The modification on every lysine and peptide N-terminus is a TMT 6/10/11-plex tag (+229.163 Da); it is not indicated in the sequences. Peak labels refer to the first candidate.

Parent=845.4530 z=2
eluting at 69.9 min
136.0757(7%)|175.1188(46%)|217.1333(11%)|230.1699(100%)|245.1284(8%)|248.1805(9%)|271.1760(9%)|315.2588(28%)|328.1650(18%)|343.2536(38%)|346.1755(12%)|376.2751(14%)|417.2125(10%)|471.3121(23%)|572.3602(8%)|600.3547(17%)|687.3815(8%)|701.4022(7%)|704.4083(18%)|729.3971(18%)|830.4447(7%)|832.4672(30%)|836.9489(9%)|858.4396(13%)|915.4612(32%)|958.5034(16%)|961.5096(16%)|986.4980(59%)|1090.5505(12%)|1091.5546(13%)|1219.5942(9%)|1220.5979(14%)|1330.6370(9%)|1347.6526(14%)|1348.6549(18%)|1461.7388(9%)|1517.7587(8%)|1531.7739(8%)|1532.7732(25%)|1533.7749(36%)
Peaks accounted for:
* 175.12 = y1 +R
* 704.41 = y6
* 832.47 = y8 +GA
* 961.51 = y9 +E
* 1090.55 = y10 +E
* 1219.59 = y11 +E
* 1347.65 = y12 +Q
* 343.25 = b1 +L
* 471.31 = b2 +Q
* 600.35 = b3 +E
* 729.40 = b4 +E
* 858.44 = b5 +E
* 915.46 = b6 +G
* 986.50 = b7 +A
* 271.18 = y2-NH3
* 687.38 = y6-NH3
* 1330.64 = y12-NH3
* 315.26 = a1
* 572.36 = a3
* 701.40 = a4
* 830.44 = a5
* 958.50 = a7
* 217.13 = int(PF-CO)
* 245.13 = int(PF)
* 328.17 = int(PFT-H2O)
* 346.18 = int(PFT)
* 417.21 = int(APFT)
* 230.17 = intact tag
* 1091.55 = y10+i
* 1220.60 = y11+i
* 1348.65 = y12+i
Top candidate: LQEEEGAPFTAIR
Probability: 99%
Other candidates: none found
Bond coverage: 8 of 12
Stretches of unproven order: P8-I12

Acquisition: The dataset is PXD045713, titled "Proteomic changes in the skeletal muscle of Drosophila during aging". The origin of the sample is Drosophila melanogaster. Experimental condition: run type: fraction series; strain: w1118; material: thorax (skeletal muscle), male; mixed conditions: age 1 week and 8 weeks; fraction: 9. Peptides were generated by digestion with trypsin. MS instrument: Orbitrap Fusion | fragmentation: HCD.